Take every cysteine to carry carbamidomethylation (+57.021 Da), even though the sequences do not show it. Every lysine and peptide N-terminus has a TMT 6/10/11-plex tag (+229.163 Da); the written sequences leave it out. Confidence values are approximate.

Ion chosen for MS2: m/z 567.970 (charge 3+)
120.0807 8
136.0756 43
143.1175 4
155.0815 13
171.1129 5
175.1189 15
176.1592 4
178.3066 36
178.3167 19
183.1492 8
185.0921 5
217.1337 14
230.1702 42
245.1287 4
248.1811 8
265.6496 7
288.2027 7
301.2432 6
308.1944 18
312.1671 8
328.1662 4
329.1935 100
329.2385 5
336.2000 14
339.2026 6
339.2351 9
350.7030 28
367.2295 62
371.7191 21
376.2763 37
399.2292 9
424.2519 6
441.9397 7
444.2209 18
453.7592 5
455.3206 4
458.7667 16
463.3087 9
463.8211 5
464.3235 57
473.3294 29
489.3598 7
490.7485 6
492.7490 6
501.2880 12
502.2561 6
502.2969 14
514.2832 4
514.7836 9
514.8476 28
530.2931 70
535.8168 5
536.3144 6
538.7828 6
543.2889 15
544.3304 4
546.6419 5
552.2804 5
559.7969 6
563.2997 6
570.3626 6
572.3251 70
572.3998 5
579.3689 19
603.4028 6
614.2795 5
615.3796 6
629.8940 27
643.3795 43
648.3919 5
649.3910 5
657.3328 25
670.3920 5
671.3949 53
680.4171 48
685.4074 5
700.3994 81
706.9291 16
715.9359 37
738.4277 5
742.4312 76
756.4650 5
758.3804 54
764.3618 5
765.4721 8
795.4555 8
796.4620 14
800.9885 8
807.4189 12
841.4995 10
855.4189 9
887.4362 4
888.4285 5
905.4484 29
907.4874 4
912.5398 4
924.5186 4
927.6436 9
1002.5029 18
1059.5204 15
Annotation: y1 +R (175.1189), y3 +GP (329.1935), y4 +D (444.2209), y5 +V (543.2889), y6 +N (657.3328), y7 +T (758.3804), y8 +F (905.4484), y9 +P (1002.5029), y10 +G (1059.5204), b1 +H (367.2295), b2 +Y (530.2931), b2++ (265.6496), b3 +L (643.3795), b4 +G (700.3994), b4++ (350.7030), b5++ +P (399.2292), y3-NH3 (312.1671), y8-H2O (887.4362), y8-NH3 (888.4285), y9-H2O++ (492.7490), b7-H2O++ (514.2832), a1 (339.2351), a2 (502.2969), a3 (615.3796), int(LG-CO) (143.1175), int(GP) (155.0815), int(LG) (171.1129), int(PF-CO) (217.1337), int(PF) (245.1287), imm(F) (120.0807), imm(Y) (136.0756), intact tag (230.1702)
Possible peptides:
1. HYLGPFTNVDGPR (prob. 0.99)
PTMs: only the fixed ones
Elemental formula: C75[13C]4H117N20[15N]O21
Calculated monoisotopic mass: 1700.8837 Da
Intensity explained: 45%

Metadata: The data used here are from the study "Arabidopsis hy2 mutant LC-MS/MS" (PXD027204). Derived from Arabidopsis thaliana. Recorded for this sample: strain: Col-4; material: seedlings; genotype: wild type; medium: half-strength Murashige and Skoog, 1% sucrose, agar; fraction: 5. The digestion used trypsin. Recorded with HCD fragmentation (instrument: Orbitrap Fusion Lumos).